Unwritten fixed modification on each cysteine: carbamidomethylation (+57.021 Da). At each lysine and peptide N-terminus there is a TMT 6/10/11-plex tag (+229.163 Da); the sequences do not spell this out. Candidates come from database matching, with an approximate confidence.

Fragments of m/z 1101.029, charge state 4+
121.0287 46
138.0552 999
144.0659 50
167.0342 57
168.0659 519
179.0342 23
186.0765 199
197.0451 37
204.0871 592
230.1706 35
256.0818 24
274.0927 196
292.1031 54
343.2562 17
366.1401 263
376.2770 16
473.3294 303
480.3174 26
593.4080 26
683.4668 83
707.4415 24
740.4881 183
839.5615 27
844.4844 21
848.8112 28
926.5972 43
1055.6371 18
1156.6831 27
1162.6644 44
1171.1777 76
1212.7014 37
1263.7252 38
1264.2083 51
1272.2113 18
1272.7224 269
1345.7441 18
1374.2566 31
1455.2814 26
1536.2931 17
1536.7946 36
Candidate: LHINHNN(HexNAc4Hex5Fuc1NeuAc1)LTESVGPLPK (good)
Matched intensity: 91%; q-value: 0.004; From protein: Lumican (LUM, P51884); Position in protein: 121-137; Measured neutral mass: 4400.087 Da
Assignments: 138.0552 -> ox HexNAc fragment; 144.0659 -> ox HexNAc fragment; 168.0659 -> ox HexNAc-2H2O; 186.0765 -> ox HexNAc-H2O; 204.0871 -> ox HexNAc; 230.1706 -> tag ion; 274.0927 -> ox NeuAc-H2O; 292.1031 -> ox NeuAc; 343.2562 -> b1; 366.1401 -> ox HexHexNAc; 376.2770 -> y1; 473.3294 -> y2; 480.3174 -> b2; 593.4080 -> b3; 683.4668 -> y4; 707.4415 -> b4; 740.4881 -> y5; 839.5615 -> y6; 848.8112 -> Y1+++; 926.5972 -> y7; 1055.6371 -> y8; 1156.6831 -> y9; 1171.1777 -> Y0++; 1272.7224 -> Y1++; 1345.7441 -> Y1+Fuc++; 1374.2566 -> Y2++; 1455.2814 -> Y3++; 1536.2931 -> Y4++; 1536.7946 -> Y4++ M+1

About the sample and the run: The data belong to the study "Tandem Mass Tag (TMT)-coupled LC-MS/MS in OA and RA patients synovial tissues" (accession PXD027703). The sample material stems from Homo sapiens. Sample details: run type: fraction series; material: synovial tissue; mixed groups: rheumatoid arthritis pools and osteoarthritis pools; extract: high pH reversed-phase peptide fraction. Proteins were proteolysed with trypsin. The fragmentation method was HCD, and the measurements were made on Q Exactive.